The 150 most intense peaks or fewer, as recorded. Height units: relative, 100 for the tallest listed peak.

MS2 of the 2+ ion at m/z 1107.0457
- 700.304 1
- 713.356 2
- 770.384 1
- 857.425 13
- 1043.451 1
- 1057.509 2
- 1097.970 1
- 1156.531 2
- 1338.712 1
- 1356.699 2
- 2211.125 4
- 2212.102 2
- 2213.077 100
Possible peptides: {"C[Carbamidomethyl]SNPQITEILTVSGPPEGGTR": "fairly high, 90%"}
Modified residues: carbamidomethylation on C1; Formula: C92H153N27O34S; Calculated monoisotopic mass: 2212.0794 Da; Intensity explained: 95%; Backbone bonds with an ion: 6 of 20; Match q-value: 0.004; Source protein: Plexin-A2 (Plxna2, P70207); Species: Mus musculus; Neutral mass: 2212.077 Da; Residues the ladder does not order: C1-I6, T7-I9, T11-V12, P15-R21
Fragment ions:
700.304	b6
713.356	y7
770.384	y8
857.425	y9
1043.451	b9
1057.509	y11
1156.531	b10
1338.712	b12-H2O
1356.699	b12
2213.077	precursor

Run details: Sample: Mus musculus. The sample: material: retina. Proteins were subjected to digestion with trypsin. Measured on Synapt MS.